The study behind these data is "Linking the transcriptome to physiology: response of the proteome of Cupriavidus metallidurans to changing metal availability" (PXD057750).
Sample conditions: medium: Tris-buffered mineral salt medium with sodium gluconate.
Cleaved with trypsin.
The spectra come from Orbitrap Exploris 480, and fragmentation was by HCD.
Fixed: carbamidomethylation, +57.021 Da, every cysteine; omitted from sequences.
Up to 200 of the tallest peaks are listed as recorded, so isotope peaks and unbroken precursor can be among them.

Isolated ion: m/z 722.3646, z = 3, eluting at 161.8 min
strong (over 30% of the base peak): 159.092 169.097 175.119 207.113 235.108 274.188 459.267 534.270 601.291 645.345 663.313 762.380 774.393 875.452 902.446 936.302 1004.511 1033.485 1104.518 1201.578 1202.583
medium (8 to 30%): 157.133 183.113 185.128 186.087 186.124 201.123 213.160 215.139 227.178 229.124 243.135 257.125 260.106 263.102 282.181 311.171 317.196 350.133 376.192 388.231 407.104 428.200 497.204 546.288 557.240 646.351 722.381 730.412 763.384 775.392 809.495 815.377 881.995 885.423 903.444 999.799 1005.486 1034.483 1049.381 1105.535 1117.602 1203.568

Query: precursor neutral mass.
Multiplying (m/z − 1.00728) by 3 gives a neutral mass of 2164.072 Da.

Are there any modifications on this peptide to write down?
No modification to report.

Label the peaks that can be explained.
ion	m/z
y1 +R	175.12
y3 +AA	317.20
y4 +A	388.23
y5 +A	459.27
y6 +W	645.35
y7 +E	774.39
y8 +Q	902.45
y9 +M	1033.49
y10 +A	1104.52
y11 +P	1201.58
y11^2	601.29
b2 +AY	235.11
y8-17	885.42
b7-18	762.38
a2	207.11
int LA-28	157.13
int PA	169.10
int LA	185.13
int VL	213.16
int MQ	260.11
int DF	263.10
int ALP	282.18
int YAD	350.13
int YADF	497.20
int PAMQE	557.24
imm W	159.09
y6 isotope	646.35
b7-18 isotope	763.38
y7 isotope	775.39
y8 isotope	903.44
y9 isotope	1034.48
y11 isotope	1202.58

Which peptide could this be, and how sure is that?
{"AYADFVLALPAMQEWAAAAR": "99%"}
Likely interfering peptide: CDMVDDAELLELVEMEVR, charge 3, m/z 722.66; its peaks: y2 274.19, b3 407.10, y4 534.27, y5 663.31, b8 936.30, y8 1004.51